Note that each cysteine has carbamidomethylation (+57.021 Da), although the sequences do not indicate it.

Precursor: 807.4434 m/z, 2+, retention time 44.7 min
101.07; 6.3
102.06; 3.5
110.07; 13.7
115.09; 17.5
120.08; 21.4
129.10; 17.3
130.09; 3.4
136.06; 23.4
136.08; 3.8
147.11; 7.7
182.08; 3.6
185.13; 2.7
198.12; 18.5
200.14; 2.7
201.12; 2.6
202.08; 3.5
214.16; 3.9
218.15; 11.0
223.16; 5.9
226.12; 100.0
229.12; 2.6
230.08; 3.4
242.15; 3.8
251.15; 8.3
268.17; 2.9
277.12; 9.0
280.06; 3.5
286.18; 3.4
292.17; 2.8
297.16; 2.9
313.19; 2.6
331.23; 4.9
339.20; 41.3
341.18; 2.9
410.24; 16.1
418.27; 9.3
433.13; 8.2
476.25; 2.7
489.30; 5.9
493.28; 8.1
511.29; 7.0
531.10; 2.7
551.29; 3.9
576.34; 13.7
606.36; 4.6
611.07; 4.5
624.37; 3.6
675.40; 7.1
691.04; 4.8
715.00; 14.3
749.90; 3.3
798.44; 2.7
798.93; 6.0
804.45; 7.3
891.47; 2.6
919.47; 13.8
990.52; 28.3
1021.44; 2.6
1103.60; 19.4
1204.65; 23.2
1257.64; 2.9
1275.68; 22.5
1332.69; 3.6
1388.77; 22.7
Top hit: PQLATLADEVSASLAK 99%
PTMs: none; Chemical formula: C70H120N18O25; Backbone bonds with an ion: 14 of 15; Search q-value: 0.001; Species: Homo sapiens; Observed mass: 1612.872 Da; Peptide ends: one end was not made by the enzyme
Marked peaks: 101.07 is Imm-Q, 102.06 is Imm-E, 129.10 is y1-H2O, 130.09 is y1-NH3, 147.11 is y1, 185.13 is int LA, 198.12 is a2, 200.14 is y2-H2O, 201.12 is y2-NH3, 214.16 is int QL-CO, 218.15 is y2, 226.12 is b2, 229.12 is int EV, 242.15 is int QL, 268.17 is int LAT-H2O, 286.18 is int LAT, 313.19 is int QLA, 331.23 is y3, 339.20 is b3, 410.24 is b4, 418.27 is y4, 489.30 is y5, 493.28 is b5-H2O, 511.29 is b5, 576.34 is y6, 606.36 is b6-H2O, 624.37 is b6, 675.40 is y7, 798.44 is precursor-H2O++, 798.93 is precursor-NH3++, 804.45 is y8, 919.47 is y9, 990.52 is y10, 1103.60 is y11, 1204.65 is y12, 1275.68 is y13, 1388.77 is y14

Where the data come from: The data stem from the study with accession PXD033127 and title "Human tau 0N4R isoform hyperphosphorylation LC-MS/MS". Taxonomy: Homo sapiens. Recombinant tau reduced (DTT), alkylated (iodoacetamide), trypsin digested; nanoUPLC C18 2-40% B over 30 min; Q Exactive Orbitrap, resolution 35000, m/z 380-1500, top 20 HCD. Sample details: material: recombinant tau 0N4R protein; genotype: wild type tau; treatment: PKA then GSK-3beta phosphorylation. Cleaved with trypsin. MS instrument: Q Exactive.